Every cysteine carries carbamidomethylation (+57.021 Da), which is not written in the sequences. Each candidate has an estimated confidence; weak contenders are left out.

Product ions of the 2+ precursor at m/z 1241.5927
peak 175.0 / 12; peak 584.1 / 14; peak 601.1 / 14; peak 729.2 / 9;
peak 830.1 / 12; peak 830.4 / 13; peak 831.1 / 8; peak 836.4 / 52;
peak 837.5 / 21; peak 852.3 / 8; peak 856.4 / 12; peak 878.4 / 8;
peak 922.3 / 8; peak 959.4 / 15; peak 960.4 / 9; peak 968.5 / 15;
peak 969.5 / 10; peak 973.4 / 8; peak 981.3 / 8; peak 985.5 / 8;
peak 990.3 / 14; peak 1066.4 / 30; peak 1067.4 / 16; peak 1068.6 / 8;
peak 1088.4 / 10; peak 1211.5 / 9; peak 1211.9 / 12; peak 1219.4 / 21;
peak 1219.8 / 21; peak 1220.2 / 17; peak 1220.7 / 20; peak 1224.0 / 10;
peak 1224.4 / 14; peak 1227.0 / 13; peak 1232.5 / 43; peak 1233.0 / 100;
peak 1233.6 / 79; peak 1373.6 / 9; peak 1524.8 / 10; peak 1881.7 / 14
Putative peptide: SQTVSHGGAREQGQTQTQPGSGQR (90%)
Modified residues: none
Share of listed intensity explained: 21%
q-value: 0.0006
Neutral mass: 2481.171 Da
Order taken from the database: S1-S5, G7-R10, E11-T15, P19-Q23
Peaks accounted for:
- 175.0: y1
- 584.1: y6-NH3
- 601.1: y6
- 729.2: y7
- 830.4: y8
- 922.3: y18²⁺
- 981.3: b10
- 990.3: y19²⁺
- 1232.5: precursor-H2O²⁺
- 1524.8: b15
- 1881.7: b18

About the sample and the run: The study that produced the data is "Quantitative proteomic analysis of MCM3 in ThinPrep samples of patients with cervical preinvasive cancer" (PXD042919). Species sampled: Homo sapiens. The sample was digested using trypsin. The fragment scans are low resolution (about ±0.5 m/z).